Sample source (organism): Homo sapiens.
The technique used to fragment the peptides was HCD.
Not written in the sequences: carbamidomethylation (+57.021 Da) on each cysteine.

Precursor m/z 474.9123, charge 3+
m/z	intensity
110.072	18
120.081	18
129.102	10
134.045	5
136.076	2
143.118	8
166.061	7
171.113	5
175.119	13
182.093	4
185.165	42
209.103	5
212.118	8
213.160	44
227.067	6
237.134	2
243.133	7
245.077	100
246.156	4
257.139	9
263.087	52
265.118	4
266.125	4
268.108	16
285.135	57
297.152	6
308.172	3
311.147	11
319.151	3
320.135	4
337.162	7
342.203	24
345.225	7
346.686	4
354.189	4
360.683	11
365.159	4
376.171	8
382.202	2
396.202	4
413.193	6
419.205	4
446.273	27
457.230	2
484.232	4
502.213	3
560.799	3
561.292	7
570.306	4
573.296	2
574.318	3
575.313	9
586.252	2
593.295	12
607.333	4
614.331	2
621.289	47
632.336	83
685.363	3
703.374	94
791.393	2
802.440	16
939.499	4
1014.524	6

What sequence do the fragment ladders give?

Precursor neutral mass is 1421.715 Da (m/z 474.9123, charge state 3+).

y series, C-terminal end first, starting from the mass of water plus a proton (19.018):
y1 175.119: +156.101 = R
y2 246.156: +71.037 = A
y3 345.225: +99.069 = V
y4 446.273: +101.048 = T
y5 575.313: +129.040 = E
y6 632.336: +57.023 = G
y7 703.374: +71.038 = A
y8 802.440: +99.066 = V
y9 939.499: +137.059 = H
Final y -> MH+: 483.22 = a gap that this step does not resolve

From a start of one proton (1.007), the b ions read from the N-terminal end:
b2 285.135: +284.128 = possibly F + H
b3 413.193: +128.058 = Q
b4 484.232: +71.039 = A
b5 621.289: +137.057 = H
b7 791.393: +170.104 = possibly A + V, or G + L/I

So far the sequence reads [284.128]QAHVAGETVAR, with masses in place of the unread parts.

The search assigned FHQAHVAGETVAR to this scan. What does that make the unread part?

FH accounts for the 284.128 gap (calc. 284.127).
The whole peptide comes to 1421.716 Da, against 1421.715 measured.

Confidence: almost certain, 99%
Peak assignments: 110.072: imm H, 120.081: imm F, 143.118: internal-VA-CO, 171.113: internal-VA, 175.119: y1, 209.103: internal-AH, 237.134: internal-HV, 246.156: y2, 257.139: a2, 266.125: internal-HQ, 285.135: b2, 308.172: internal-AHV, 311.147: b5^2+, 337.162: internal-HQA, 345.225: y3, 360.683: b6^2+, 396.202: b7^2+, 413.193: b3, 446.273: y4, 484.232: b4, 560.799: y11-H2O^2+, 561.292: y11-NH3^2+, 575.313: y5, 593.295: a5, 614.331: y6-H2O, 621.289: b5, 632.336: y6, 685.363: y7-H2O, 703.374: y7, 791.393: b7, 802.440: y8, 939.499: y9